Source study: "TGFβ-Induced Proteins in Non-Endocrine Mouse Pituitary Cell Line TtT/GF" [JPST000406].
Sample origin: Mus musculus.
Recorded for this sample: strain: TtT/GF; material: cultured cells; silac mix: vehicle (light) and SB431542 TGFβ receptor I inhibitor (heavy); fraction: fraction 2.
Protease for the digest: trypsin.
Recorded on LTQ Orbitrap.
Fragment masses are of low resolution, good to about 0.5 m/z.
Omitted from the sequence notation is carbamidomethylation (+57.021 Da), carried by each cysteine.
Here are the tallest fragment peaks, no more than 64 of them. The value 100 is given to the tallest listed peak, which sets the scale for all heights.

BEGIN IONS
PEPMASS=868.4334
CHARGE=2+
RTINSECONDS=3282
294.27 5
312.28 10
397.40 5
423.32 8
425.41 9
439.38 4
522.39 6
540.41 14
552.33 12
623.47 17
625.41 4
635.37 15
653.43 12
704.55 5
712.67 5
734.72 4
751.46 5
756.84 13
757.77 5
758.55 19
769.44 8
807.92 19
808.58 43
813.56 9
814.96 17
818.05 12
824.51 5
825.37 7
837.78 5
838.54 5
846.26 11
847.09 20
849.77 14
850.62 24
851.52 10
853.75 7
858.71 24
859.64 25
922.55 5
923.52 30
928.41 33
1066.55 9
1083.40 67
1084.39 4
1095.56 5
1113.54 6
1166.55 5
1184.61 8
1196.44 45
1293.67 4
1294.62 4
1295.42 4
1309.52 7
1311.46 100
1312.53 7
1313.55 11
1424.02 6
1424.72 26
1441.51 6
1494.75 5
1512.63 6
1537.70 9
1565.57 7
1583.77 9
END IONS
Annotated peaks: b3-H2O at 294.27; b3 at 312.28; a4 at 397.40; y4 at 423.32; b4 at 425.41; b5-H2O at 522.39; b5 at 540.41; y5 at 552.33; y6 at 623.47; a6 at 625.41; b6-H2O at 635.37; b6 at 653.43; y7 at 751.46; y14++ at 769.44; y8 at 808.58; b7 at 813.56; y15++ at 818.05; prec-H2O++ at 859.64; y9 at 923.52; b8 at 928.41; y10-NH3 at 1066.55; y10 at 1083.40; y10 isotope at 1084.39; b10-H2O at 1095.56; b10 at 1113.54; b11-H2O at 1166.55; b11 at 1184.61; y11 at 1196.44; y12-H2O at 1293.67; y12 at 1311.46; y12 isotope at 1312.53; b12 at 1313.55; y13 at 1424.72; b13 at 1441.51; b14-H2O at 1494.75; b14 at 1512.63; y14 at 1537.70; b15 at 1583.77
What it could be: {"TPLIDLCDGQAEQAAK[+6.0201]": 0.99}
Molecular formula: C66[13C]6H120N20O27S | Bond coverage: 15 of 15 | Order not shown by the fragments: none